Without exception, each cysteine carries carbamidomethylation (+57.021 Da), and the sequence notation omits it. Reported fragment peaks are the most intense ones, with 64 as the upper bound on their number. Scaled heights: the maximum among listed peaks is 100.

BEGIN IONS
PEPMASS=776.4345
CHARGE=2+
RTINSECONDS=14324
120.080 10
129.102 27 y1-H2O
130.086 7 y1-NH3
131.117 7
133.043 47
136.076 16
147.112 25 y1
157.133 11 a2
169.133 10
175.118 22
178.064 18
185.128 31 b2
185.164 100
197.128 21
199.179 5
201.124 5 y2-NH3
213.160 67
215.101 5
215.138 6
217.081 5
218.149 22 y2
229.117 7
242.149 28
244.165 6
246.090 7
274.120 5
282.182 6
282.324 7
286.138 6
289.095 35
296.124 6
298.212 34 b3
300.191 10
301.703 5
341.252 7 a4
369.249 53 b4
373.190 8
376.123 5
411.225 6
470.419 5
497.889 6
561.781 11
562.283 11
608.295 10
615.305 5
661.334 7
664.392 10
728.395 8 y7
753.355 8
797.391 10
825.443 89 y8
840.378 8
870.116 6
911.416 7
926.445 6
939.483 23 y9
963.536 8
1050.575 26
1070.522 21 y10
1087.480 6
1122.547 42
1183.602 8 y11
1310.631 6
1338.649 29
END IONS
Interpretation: AILALMNPPAVQDAK (confident, 99%)
Chemical formula: C69H118N18O20S | Calculated monoisotopic mass: 1550.8490 Da | Mass error: +3.5 ppm | Share of listed intensity explained: 34% | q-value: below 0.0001 | Source protein: Annexin (TRIADDRAFT_57118, B3S0N9) | Location: 86-100 | Residues the ladder does not order: A1-I2, P9-D13

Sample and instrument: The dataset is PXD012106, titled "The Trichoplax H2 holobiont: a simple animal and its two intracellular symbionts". Origin (species): Trichoplax sp. H2. Experimental condition: material: whole animals. Proteins were proteolysed with trypsin. Mass spectrometer Q Exactive, fragmentation HCD.